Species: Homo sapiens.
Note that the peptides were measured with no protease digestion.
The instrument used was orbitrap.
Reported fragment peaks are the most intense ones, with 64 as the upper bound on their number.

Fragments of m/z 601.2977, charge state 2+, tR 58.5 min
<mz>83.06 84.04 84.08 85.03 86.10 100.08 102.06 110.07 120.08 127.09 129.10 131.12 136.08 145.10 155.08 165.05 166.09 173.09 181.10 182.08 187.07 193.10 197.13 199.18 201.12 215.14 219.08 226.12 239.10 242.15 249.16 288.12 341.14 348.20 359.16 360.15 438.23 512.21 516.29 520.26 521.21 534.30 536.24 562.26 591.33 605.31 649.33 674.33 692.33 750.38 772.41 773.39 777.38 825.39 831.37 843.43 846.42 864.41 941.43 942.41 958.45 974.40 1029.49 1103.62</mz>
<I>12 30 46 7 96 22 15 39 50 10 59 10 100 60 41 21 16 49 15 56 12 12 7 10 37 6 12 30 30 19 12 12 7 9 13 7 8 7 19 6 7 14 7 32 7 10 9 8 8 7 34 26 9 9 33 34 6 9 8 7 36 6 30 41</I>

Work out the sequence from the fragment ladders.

For precursor m/z 601.2977 and charge 2+: neutral mass 1200.581 Da.

Beginning at water plus a proton (19.018), read the y ions from the C-terminus:
y1 182.08: +163.06 = Y
y2 239.10: +57.02 = G
y ion 562.26: +323.16 = a gap (residues unknown)
y ion 772.41: +210.15 = a gap (could be L/I + P, in either order)
y ion 843.43: +71.02 = A
y ion 958.45: +115.02 = D
y ion 1029.49: +71.04 = A
The whole peptide (MH+) lies 172.10 above the last y ion, matching a gap (could be A + T, in either order)

b series, N-terminal end first, starting from the mass of a proton (1.007):
b2 173.09: +172.08 = a gap (could be A + T, in either order)
b ion 359.16: +186.07 = a gap (could be W, or A + D, or E + G, in either order)
b ion 777.38: +418.22 = a gap (residues unknown)
b ion 864.41: +87.03 = S
Subtract the last b ion from the whole peptide (MH+, less water): 319.17 = a gap (could be R + Y, in either order)

From b 777.38, y 562.26 and the neutral mass: 137.04 = H
From b 864.41, y 239.10 and the neutral mass: 99.09 = V

Reading, N- to C-terminus: [172.08]ADA[210.15]HSVGY (unresolved stretches are given as masses).

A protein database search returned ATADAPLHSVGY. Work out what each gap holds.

AT accounts for the 172.08 gap (calc. 172.085).
PL accounts for the 210.15 gap (calc. 210.137).
Peptide mass: 1200.578 Da (calculated).

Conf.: 0.99
Peak identities: 182.08 (y1) | 239.10 (y2) | 562.26 (y5) | 772.41 (y7) | 843.43 (y8) | 958.45 (y9) | 1029.49 (y10) | 173.09 (b2) | 359.16 (b4) | 777.38 (b8) | 864.41 (b9) | 155.08 (b2-H2O) | 226.12 (b3-H2O) | 341.14 (b4-H2O) | 846.42 (b9-H2O) | 145.10 (a2) | 187.07 (internal AD) | 288.12 (internal TAD) | 348.20 (internal PLH) | 591.33 (internal PLHSVG) | 86.10 (immonium L/I) | 110.07 (immonium H) | 136.08 (immonium Y)